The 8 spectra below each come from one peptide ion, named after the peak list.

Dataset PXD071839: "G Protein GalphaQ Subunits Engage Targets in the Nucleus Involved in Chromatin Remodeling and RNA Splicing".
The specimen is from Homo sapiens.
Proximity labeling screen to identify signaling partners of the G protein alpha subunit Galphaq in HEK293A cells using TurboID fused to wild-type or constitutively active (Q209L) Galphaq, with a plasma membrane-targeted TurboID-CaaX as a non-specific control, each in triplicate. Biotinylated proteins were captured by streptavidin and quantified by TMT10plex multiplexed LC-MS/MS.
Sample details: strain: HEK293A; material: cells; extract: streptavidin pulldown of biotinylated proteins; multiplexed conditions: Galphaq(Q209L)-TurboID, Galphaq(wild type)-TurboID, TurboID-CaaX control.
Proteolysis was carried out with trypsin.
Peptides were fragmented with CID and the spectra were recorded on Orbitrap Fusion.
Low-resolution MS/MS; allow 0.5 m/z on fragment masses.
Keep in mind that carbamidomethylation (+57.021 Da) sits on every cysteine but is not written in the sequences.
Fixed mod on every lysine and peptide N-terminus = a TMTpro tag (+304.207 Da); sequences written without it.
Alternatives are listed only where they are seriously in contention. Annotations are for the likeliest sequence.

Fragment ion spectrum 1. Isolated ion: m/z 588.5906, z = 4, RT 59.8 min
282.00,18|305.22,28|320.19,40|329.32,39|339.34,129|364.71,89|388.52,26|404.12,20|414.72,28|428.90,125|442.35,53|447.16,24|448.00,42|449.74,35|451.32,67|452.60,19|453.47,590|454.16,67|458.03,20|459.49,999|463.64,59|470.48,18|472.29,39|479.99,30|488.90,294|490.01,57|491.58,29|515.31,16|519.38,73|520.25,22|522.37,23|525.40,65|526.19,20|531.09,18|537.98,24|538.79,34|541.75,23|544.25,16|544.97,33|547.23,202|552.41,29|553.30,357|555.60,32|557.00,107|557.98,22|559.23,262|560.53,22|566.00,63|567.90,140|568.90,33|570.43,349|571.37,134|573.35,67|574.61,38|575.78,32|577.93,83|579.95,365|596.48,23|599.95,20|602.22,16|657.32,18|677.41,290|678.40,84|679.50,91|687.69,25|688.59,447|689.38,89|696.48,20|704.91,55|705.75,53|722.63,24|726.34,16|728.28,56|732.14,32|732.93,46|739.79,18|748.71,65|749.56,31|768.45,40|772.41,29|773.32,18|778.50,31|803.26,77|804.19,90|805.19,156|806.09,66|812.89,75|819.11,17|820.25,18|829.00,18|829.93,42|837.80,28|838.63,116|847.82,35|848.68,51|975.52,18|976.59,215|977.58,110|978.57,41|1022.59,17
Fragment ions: y3^2 = 339.34 | b4^2 = 364.71 | b5^2 = 428.90 | b1 = 442.35 | y1 = 451.32 | b7^3 = 459.49 | y6^2 = 488.90 | b10^3 = 559.23 | y3 = 677.41 | y3 iso1 = 678.40 | b7-H2O^2 = 679.50 | b7^2 = 688.59 | y6 = 976.59 | y6 iso1 = 977.58
Candidates, best first:
1. HSQAQSKPTTPEK (prob. 99%)
Mods: only the fixed ones
Elemental formula: C84[13C]21H174N22[15N]6O31
Error: -4.0 ppm
Bonds covered: 6 of 12

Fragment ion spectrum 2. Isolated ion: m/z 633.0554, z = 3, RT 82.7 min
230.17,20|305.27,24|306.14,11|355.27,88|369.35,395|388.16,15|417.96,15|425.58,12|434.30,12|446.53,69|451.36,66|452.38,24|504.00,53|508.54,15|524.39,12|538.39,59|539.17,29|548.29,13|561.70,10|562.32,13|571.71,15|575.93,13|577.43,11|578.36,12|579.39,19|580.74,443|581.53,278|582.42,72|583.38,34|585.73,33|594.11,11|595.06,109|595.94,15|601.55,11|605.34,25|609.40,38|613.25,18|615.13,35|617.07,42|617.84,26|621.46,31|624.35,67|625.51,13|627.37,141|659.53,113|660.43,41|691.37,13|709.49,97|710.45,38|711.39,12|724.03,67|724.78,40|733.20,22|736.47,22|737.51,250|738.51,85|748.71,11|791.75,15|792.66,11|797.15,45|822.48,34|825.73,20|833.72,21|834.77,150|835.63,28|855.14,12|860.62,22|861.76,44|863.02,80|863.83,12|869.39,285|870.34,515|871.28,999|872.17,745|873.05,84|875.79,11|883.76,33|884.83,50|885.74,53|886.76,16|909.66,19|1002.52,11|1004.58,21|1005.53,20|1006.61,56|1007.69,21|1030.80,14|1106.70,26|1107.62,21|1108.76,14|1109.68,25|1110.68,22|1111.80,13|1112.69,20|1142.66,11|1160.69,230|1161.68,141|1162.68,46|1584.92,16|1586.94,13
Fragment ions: y3^2 = 355.27 | b1^2 = 369.35 | y1 = 451.36 | y1 iso1 = 452.38 | y6^2 = 504.00 | b5^2 = 538.39 | y8^2 = 580.74 | b6^2 = 595.06 | precursor-H2O^3 = 627.37 | b7^2 = 659.53 | y3 = 709.49 | y3 iso1 = 710.45 | b8^2 = 724.03 | b1 = 737.51 | b1 iso1 = 738.51 | y4 = 822.48 | b2 = 834.77 | b2 iso1 = 835.63 | y6 = 1006.61 | y6 iso1 = 1007.69 | y8 = 1160.69 | y8 iso1 = 1161.68
Candidates, best first:
1. KPGPSLEEK (prob. 99%)
Mods: only the fixed ones
Elemental formula: C67[13C]21H148N14[15N]6O24
Error: -3.1 ppm
Bonds covered: 7 of 8

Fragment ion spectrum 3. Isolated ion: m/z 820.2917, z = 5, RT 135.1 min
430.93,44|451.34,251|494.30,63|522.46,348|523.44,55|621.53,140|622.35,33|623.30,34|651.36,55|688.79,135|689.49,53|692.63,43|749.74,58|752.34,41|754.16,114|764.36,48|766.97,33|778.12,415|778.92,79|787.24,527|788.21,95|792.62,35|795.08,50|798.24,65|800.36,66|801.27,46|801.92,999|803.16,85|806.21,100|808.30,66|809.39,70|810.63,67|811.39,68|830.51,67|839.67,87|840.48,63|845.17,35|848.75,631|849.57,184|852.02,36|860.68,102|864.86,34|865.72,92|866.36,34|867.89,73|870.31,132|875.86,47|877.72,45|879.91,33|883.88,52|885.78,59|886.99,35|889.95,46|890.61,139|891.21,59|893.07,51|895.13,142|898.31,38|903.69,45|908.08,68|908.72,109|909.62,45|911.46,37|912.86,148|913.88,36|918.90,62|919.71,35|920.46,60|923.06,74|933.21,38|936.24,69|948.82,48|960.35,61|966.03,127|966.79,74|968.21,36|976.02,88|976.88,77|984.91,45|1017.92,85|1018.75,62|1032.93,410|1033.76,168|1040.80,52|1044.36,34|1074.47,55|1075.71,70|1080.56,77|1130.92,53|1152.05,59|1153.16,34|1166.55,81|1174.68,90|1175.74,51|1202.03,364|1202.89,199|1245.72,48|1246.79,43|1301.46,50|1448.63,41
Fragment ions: y1 = 451.34 | y2 = 522.46 | y2 iso1 = 523.44 | y3 = 621.53 | y3 iso1 = 622.35 | y4 = 692.63 | b9^2 = 787.24 | y15^2 = 848.75 | y6 = 860.68 | b5 = 865.72 | b13^2 = 976.02 | y19^2 = 1017.92 | b14^2 = 1032.93 | y22^2 or b17^2 = 1166.55 | b18^2 = 1202.03
Candidates, best first:
1. VVQSFSTSKPPAILPVAAPTPVVPSSAPAAVAK (prob. 99%)
Mods: only the fixed ones
Elemental formula: C171[13C]21H317N39[15N]6O51
Error: +2.4 ppm
Bonds covered: 10 of 32

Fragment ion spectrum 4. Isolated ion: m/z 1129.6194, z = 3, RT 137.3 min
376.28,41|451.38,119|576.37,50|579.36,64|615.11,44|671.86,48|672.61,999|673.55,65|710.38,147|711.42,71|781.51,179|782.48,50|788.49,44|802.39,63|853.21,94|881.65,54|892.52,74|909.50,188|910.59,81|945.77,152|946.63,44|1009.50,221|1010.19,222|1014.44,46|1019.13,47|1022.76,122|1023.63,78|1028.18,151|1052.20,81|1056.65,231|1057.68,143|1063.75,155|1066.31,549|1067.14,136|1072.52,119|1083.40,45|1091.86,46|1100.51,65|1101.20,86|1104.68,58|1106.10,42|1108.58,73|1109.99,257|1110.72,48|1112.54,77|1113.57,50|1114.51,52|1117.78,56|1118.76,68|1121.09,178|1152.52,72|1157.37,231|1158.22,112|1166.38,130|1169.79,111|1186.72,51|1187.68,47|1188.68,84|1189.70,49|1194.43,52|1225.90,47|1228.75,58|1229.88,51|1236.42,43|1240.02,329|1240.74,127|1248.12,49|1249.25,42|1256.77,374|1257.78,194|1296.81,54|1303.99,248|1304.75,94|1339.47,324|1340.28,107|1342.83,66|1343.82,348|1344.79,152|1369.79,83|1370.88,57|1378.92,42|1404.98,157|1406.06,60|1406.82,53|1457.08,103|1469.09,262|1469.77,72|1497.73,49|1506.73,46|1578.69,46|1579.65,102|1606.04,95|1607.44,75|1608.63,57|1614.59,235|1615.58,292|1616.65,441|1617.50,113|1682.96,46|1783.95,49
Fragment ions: b1 = 376.28 | y1 = 451.38 | b3 = 576.37 | y2 = 579.36 | b6^2 = 615.11 | b7^2 = 672.61 | y3 = 710.38 | y3 iso1 = 711.42 | y4 = 781.51 | y4 iso1 = 782.48 | b10^2 = 853.21 | b11^2 = 881.65 | y5 = 909.50 | y5 iso1 = 910.59 | b12^2 = 945.77 | b13^2 = 1009.50 | y15^2 = 1022.76 | y6 = 1056.65 | y6 iso1 = 1057.68 | b14^2 = 1066.31 | b15^2 = 1109.99 | b16-H2O^2 = 1157.37 | b16^2 = 1166.38 | y7 = 1169.79 | b6 = 1228.75 | b6 iso1 = 1229.88 | b17^2 = 1240.02 | y8 = 1256.77 | y8 iso1 = 1257.78 | b18^2 = 1303.99 | b19^2 = 1339.47 | b7 = 1343.82 | b7 iso1 = 1344.79 | y9 = 1369.79 | y9 iso1 = 1370.88 | b20^2 = 1404.98 | y20^2 = 1457.08 | b21^2 = 1469.09 | y12 = 1682.96 | y13 = 1783.95
Candidates, best first:
1. AVTGYKDPYTGQQISLFQAMQK (prob. 99%)
Mods: only the fixed ones
Elemental formula: C135[13C]21H247N31[15N]6O43S
Error: -4.8 ppm
Bonds covered: 18 of 21

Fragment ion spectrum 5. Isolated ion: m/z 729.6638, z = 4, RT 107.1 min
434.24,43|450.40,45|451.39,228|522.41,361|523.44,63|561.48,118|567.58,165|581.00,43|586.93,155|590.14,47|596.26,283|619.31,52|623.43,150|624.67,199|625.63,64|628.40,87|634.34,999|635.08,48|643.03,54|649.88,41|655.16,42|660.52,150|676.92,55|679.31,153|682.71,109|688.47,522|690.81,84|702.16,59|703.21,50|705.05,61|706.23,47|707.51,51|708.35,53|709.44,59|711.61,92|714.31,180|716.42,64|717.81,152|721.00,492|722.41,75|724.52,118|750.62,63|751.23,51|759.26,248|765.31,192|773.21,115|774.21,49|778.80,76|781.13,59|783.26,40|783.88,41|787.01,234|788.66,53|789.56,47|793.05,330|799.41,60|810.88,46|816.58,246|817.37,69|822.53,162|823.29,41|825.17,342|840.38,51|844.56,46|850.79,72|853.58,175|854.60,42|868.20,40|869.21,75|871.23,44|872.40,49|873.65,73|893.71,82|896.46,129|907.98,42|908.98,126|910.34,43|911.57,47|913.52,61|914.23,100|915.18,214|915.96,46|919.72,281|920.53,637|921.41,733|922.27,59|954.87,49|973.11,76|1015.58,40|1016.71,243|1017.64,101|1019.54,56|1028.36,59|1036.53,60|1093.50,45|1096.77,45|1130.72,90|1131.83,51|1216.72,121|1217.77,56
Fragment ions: y1 = 451.39 | y2 = 522.41 | y2 iso1 = 523.44 | y9^3 = 567.58 | b10^3 = 596.26 | y3 = 623.43 | y8^2 or b11^3 = 634.34 | b3 = 660.52 | b12^3 = 688.47 | y4 = 724.52 | b14^3 = 765.31 | b9^2 = 825.17 | b5 = 844.56 | y5 = 853.58 | y5 iso1 = 854.60 | b10^2 = 893.71 | y6 = 1016.71 | y6 iso1 = 1017.64 | y7 = 1130.72 | y7 iso1 = 1131.83 | b8 = 1216.72 | b8 iso1 = 1217.77
Candidates, best first:
1. ELIALQEDKHNYETTAK (prob. 99%)
Mods: only the fixed ones
Elemental formula: C111[13C]21H214N26[15N]6O40
Error: +1.3 ppm
Bonds covered: 11 of 16

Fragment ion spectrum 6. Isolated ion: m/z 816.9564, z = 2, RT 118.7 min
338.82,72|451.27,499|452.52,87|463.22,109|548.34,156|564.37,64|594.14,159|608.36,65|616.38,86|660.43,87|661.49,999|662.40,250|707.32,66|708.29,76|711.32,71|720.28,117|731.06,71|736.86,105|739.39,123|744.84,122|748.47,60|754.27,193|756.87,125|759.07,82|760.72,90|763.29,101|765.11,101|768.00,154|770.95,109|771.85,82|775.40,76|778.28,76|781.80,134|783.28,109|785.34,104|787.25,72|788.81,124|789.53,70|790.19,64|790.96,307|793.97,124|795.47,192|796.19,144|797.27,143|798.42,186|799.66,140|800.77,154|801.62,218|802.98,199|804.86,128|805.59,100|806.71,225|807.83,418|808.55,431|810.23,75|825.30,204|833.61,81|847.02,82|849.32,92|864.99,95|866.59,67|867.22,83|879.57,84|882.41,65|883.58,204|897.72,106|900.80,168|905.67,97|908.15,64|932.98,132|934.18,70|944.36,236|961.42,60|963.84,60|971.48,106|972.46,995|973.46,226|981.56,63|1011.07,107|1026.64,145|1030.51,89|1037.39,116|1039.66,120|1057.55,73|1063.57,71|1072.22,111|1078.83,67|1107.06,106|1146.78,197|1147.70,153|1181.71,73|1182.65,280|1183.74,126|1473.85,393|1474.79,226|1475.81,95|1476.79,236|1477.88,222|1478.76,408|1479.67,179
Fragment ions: y1 = 451.27 | b2 = 463.22 | y2 = 564.37 | y3 = 661.49 | y3 iso1 = 662.40 | b4 = 754.27 | precursor-H2O^2 = 807.83 | y4 = 808.55 | b5 = 825.30 | y5 = 879.57 | b6 = 972.46 | b6 iso1 = 973.46 | y6 = 1039.66 | b8 = 1182.65 | b8 iso1 = 1183.74
Candidates, best first:
1. SAMCAFPIK (prob. 99%)
Mods: only the fixed ones
Elemental formula: C61[13C]14H123N13[15N]4O18S2
Error: -2.6 ppm
Bonds covered: 7 of 8

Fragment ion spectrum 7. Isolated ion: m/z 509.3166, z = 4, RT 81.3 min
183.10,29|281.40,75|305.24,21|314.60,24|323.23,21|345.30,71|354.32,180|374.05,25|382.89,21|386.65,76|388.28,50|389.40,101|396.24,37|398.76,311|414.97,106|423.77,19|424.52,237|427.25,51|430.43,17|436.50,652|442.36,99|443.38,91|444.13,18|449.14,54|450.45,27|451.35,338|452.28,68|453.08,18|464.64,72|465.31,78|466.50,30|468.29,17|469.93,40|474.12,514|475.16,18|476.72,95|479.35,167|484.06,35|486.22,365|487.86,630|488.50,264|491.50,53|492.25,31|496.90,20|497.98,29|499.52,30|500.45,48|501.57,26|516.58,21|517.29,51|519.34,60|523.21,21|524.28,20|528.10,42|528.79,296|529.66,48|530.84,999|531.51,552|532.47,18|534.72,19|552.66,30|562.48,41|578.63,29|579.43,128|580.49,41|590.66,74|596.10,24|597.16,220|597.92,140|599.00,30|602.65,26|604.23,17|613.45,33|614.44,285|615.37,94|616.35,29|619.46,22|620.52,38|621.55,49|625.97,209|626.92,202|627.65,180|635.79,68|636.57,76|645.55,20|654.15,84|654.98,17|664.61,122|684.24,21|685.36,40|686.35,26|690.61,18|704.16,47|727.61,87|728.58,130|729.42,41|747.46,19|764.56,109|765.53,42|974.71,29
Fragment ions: y3^2 = 354.32 | y4^2 = 382.89 | b5^3 = 424.52 | b1 = 442.36 | y1 = 451.35 | y1 iso1 = 452.28 | b7^3 = 486.22 | y6^2 = 487.86 | b8^3 = 528.79 | b3^2 = 530.84 | y2 = 579.43 | y2 iso1 = 580.49 | b6^2 = 664.61 | y7^2 = 704.16 | b7^2 = 728.58 | y4 = 764.56 | y4 iso1 = 765.53 | y6 = 974.71
Candidates, best first:
1. HWKPLGQQK (prob. 99%)
Mods: only the fixed ones
Elemental formula: C76[13C]21H155N19[15N]6O21
Error: +0.8 ppm
Bonds covered: 7 of 8

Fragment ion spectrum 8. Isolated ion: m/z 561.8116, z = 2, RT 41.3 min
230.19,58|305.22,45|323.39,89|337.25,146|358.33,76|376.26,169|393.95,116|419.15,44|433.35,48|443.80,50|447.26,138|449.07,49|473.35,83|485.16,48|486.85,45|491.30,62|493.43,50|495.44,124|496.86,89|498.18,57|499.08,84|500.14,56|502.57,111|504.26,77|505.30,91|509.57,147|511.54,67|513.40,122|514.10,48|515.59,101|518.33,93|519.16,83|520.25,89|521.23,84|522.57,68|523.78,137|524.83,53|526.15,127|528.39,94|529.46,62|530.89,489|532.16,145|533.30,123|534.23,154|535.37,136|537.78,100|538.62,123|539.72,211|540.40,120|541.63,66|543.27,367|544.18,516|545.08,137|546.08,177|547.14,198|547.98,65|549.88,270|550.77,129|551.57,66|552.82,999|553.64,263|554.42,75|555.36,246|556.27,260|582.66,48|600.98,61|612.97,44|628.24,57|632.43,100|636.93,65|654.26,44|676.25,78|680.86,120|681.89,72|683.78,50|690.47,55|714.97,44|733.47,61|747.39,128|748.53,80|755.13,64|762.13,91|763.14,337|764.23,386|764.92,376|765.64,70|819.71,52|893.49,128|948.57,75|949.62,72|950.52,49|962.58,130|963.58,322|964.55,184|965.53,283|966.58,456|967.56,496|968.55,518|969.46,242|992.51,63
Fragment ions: b1 = 376.26 | a2 = 419.15 | b2 = 447.26 | y5 = 491.30 | b3 = 504.26 | b4-H2O = 543.27 | precursor-H2O^2 = 552.82 | b5 = 632.43 | y8 = 676.25 | b6 = 733.47 | y9 = 747.39 | y9 iso1 = 748.53 | b9 = 948.57
Candidates, best first:
1. AAGGATAGSR (prob. 95%)
Mods: only the fixed ones
Elemental formula: C39[13C]7H80N14[15N]2O16
Error: -2.4 ppm
Bonds covered: 6 of 9